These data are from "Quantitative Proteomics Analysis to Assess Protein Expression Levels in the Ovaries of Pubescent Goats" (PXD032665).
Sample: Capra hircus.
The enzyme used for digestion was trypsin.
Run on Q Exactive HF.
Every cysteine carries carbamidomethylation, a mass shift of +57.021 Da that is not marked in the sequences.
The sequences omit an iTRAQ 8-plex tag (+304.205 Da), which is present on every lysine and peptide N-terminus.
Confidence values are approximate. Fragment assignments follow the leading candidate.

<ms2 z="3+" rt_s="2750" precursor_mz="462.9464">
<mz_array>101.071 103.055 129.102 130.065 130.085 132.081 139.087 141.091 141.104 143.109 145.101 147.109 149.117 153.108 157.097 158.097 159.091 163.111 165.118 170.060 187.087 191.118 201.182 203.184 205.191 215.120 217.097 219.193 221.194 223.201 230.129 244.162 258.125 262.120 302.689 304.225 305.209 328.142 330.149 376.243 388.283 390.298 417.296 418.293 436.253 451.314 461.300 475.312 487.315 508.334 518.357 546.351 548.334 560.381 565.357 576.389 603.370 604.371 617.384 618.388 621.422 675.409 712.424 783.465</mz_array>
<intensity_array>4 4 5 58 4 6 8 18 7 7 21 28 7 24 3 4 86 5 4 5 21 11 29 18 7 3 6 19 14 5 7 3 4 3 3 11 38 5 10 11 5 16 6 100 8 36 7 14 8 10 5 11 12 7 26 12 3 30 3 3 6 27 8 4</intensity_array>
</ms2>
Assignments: y1 at 451.31, y2 at 565.36, y3 at 712.42, y4 at 783.47, b1 at 418.29, y2-NH3 at 548.33, a1 at 390.30, tag ion at 305.21
Assignment: LADAFNK, moderate, 80% or AAVEFNK, very low, 15%
More than one peptide fits the precursor and some of the fragments.
Neutral mass: 1385.817 Da